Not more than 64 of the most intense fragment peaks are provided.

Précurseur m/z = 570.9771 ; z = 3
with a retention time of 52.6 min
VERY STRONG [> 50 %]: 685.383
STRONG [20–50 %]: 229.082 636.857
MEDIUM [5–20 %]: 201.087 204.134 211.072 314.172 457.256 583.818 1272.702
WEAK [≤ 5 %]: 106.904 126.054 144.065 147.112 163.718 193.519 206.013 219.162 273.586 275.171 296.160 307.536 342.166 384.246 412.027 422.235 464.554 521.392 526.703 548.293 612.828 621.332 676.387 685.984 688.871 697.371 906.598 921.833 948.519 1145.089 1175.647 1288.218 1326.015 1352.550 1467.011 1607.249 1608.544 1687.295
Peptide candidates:
1. (ac)-EGIPPDQQRLIFAGK: confident
Mods: acetylation on the N-terminus
Formula: C77H123N21O23
Theoretical neutral mass: 1709.9101 Da
Error: -0.3 ppm
Observed mass: 1709.909 Da
Residues whose order the peaks leave open: E1-G2, D6-I11
Peaks accounted for: y(1) = 147.112, y(2) = 204.134, y(3) = 275.171, y(4) = 422.235, y(10) = 1175.647, y(11) = 1272.702, y(11)^2+ = 636.857, y(12)^2+ = 685.383, y(12)^3+ = 457.256, b(2) = 229.082, b(3) = 342.166, b(2)-H2O = 211.072, a(1) = 144.065, a(2) = 201.087, a(3) = 314.172

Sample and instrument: Sample organism: Homo sapiens. Digestion protease: trypsin. Spectra were acquired by HCD fragmentation.